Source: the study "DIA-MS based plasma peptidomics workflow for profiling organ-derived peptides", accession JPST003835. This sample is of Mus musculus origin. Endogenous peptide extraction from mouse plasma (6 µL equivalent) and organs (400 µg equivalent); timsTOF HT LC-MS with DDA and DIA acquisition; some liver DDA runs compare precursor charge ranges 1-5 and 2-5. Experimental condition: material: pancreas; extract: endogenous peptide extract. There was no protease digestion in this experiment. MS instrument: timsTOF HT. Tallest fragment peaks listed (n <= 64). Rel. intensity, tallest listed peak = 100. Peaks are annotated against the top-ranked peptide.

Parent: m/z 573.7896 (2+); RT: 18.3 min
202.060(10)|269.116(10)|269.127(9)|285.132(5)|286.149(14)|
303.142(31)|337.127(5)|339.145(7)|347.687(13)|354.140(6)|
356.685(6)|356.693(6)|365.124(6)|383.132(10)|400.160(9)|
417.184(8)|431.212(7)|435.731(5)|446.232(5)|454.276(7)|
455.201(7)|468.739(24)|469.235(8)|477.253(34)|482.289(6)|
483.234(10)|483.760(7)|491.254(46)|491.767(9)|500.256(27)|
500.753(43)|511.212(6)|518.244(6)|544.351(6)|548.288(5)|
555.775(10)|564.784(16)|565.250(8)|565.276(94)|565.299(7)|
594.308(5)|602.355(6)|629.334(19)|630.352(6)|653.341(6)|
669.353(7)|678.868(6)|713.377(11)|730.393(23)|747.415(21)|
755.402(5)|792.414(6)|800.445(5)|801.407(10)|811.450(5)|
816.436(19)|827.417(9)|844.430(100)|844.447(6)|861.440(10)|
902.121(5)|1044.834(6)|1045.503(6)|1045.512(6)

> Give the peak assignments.
303.142: y2, 417.184: y3, 518.244: y4, 861.440: y7, 431.212: y7++, 286.149: b2, 629.334: b5, 730.393: b6, 844.430: b7, 491.254: b8++, 285.132: y2-H2O, 400.160: y3-NH3, 500.256: y8-H2O++, 500.753: y8-NH3++, 269.127: b2-NH3, 356.693: b6-H2O++, 827.417: b7-NH3, 816.436: a7, 564.784: precursor-H2O++, 565.276: precursor-NH3++

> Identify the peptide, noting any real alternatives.
ERPVFTNHF [high, 99%]

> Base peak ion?
The signal at m/z 844.430 is annotated b7: the first 7 residues (ERPVFTN), charge 1+.